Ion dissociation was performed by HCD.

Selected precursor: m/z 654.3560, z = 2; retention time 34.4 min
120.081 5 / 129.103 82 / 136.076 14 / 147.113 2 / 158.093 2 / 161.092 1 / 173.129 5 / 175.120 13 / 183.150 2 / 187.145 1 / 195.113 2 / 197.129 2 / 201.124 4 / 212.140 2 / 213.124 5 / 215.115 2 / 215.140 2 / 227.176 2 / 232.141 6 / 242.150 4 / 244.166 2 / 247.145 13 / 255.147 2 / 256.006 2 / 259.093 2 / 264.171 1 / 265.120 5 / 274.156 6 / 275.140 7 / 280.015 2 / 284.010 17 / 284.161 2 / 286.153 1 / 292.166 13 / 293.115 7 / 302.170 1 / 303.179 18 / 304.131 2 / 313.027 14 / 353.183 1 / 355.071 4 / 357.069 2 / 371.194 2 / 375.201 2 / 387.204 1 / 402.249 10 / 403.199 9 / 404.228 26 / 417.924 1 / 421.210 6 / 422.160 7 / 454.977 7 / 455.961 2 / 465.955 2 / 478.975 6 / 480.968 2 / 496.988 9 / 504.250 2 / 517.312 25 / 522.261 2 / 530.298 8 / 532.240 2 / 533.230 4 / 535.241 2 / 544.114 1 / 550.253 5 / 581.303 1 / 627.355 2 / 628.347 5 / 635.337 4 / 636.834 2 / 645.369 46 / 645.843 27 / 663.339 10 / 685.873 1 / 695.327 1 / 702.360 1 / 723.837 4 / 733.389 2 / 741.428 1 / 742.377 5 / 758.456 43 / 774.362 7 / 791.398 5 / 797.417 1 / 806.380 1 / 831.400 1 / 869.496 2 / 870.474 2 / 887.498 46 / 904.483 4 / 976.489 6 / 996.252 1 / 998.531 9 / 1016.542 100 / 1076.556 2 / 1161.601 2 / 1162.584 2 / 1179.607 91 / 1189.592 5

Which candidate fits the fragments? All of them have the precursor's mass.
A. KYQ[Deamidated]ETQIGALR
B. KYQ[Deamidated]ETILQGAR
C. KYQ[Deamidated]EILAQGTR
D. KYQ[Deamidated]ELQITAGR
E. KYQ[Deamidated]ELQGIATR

Answer: D

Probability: 99%
Marked peaks: 1016.54: y9; 1179.61: y10; 645.37: y6; 887.50: y8; 758.46: y7; 645.84: p-NH3^2; 404.23: y4; 517.31: y5; 303.18: y3; 136.08: imm. Y; 292.17: b2; 175.12: y1; 663.34: b5; 998.53: y9-H2O; 403.20: b3-H2O; 422.16: YQ[Deamidated]E internal; 293.12: YQ[Deamidated] internal; 275.14: b2-NH3; 421.21: b3; 232.14: y2; 274.16: b2-H2O; 550.25: b4; 791.40: b6; 265.12: YQ[Deamidated]-CO internal; 628.35: y6-NH3; 533.23: b4-NH3; 242.15: LQ internal; 904.48: b7; 869.50: y8-H2O; 1162.58: y10-NH3; 215.14: IT internal; 870.47: y8-NH3; 535.24: YQ[Deamidated]EL internal; 532.24: b4-H2O; 259.09: Q[Deamidated]E internal; 371.19: ELQ internal; 522.26: a4; 197.13: IT-H2O internal; 215.12: y2-NH3; 158.09: y1-NH3; 627.36: y6-H2O; 1161.60: y10-H2O; 286.15: y3-NH3; 264.17: a2; 741.43: y7-NH3; 353.18: ELQ-H2O internal; 581.30: y10-H2O^2; 187.15: IT-CO internal; 387.20: y4-NH3